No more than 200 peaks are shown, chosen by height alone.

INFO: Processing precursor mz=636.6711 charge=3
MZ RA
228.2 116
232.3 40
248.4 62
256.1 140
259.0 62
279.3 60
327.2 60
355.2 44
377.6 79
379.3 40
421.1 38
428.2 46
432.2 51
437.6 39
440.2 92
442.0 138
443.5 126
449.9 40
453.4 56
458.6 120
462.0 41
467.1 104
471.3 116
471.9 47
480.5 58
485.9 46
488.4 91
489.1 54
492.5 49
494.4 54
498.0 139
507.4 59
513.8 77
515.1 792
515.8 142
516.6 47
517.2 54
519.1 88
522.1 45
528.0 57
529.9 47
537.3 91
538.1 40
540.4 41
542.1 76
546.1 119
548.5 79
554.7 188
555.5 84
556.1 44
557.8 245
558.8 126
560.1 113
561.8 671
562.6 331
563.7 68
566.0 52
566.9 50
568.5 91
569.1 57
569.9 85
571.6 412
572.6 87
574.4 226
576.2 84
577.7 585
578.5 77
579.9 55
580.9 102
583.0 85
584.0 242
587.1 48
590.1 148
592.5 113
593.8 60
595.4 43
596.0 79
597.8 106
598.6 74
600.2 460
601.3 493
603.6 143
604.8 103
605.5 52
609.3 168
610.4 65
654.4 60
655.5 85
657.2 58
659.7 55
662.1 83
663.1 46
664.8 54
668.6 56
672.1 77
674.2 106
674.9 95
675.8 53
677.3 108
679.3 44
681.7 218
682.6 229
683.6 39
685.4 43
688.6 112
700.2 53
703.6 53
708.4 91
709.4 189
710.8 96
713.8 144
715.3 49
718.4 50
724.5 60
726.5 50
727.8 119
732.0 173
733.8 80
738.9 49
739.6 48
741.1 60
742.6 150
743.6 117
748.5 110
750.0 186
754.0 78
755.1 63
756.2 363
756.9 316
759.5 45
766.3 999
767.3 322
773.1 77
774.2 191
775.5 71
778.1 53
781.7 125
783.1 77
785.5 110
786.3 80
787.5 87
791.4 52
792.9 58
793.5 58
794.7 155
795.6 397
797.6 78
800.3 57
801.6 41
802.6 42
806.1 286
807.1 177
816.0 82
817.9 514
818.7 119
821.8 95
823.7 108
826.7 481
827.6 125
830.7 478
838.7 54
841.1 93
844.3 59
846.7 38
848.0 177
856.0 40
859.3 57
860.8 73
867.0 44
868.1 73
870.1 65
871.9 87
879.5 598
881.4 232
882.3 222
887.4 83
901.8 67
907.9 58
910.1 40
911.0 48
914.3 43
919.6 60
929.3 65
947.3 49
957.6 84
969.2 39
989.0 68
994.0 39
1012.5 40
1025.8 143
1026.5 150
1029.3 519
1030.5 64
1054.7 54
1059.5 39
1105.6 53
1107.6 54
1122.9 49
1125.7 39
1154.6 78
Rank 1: (+57.02)-VVGELAQQM(+15.99)IGYNLATK
How sure: 0.40
Also possible: VVGE(+57.02)LAQQM(+15.99)IGYNLATK (prob. 0.05)
Too few site-determining ions to place the modification firmly.
Precursor neutral mass: 1906.991 Da
Labelled peaks, taking the likeliest candidate:
- y4, 432.2
- y5, 546.1
- y6, 709.4
- y7, 766.3
- y8, 879.5
- y8^2+, 440.2
- y9, 1026.5
- y10, 1154.6
- y10^2+, 577.7
- y12^2+, 677.3
- y13^2+, 733.8
- y15^2+, 826.7
- b2, 256.1
- b4, 442.0
- b9, 1029.3
- b9^2+, 515.1
- b10^2+, 571.6
- b11^2+, 600.2
- b12^2+, 681.7
- b14^2+, 795.6
- b15^2+, 830.7
- b16^2+, 881.4
- a2, 228.2
- y7 isotope, 767.3
- b9 isotope, 1030.5

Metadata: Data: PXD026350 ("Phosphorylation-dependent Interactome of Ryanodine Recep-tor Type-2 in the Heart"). The sample under study is from Mus musculus. Experimental condition: material: heart ventricle lysate. The peptides result from digestion with trypsin. The instrument in this experiment was LTQ Orbitrap Discovery; ions were fragmented by CID. Expect fragment mass errors of up to 0.5 m/z.